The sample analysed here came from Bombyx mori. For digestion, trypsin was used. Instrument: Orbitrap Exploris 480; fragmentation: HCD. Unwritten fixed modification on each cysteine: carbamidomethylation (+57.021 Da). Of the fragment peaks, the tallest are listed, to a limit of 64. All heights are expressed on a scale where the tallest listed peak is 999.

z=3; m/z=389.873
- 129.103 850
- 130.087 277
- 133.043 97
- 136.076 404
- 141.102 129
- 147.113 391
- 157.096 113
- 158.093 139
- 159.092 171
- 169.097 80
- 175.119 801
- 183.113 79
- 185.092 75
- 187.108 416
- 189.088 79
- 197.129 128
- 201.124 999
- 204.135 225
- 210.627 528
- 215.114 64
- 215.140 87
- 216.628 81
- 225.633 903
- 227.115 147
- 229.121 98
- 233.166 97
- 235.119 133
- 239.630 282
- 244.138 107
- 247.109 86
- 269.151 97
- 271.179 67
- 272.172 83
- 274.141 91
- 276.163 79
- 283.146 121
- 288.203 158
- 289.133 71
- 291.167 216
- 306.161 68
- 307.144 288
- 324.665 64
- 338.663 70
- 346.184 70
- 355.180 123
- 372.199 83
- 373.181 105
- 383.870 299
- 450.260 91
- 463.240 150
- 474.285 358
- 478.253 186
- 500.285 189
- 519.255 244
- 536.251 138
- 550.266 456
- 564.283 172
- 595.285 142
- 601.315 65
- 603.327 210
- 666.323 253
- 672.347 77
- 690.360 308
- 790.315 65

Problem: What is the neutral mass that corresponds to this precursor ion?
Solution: 1166.597 Da, calculated as (m/z − 1.00728) × 3.

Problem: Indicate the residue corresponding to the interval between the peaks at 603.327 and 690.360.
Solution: The gap equals 87.033 and corresponds to serine (S), which has a residue mass of 87.032.

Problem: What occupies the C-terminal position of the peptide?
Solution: Arginine (R).

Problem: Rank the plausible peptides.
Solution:
* SRPHSEWLR, 0.99

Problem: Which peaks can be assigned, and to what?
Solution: 175.119 is y1; 474.285 is y3; 690.360 is y5; 383.870 is p-H2O+++; 239.630 is b4++; 603.327 is y4; 478.253 is b4; 159.092 is immonium W; 288.203 is y2; 227.115 is b2-NH3; 158.093 is y1-NH3; 283.146 is b5++; 244.138 is b2; 274.141 is b5-H2O++; 450.260 is a4; 672.347 is y5-H2O; 338.663 is b6-H2O++; 271.179 is y2-NH3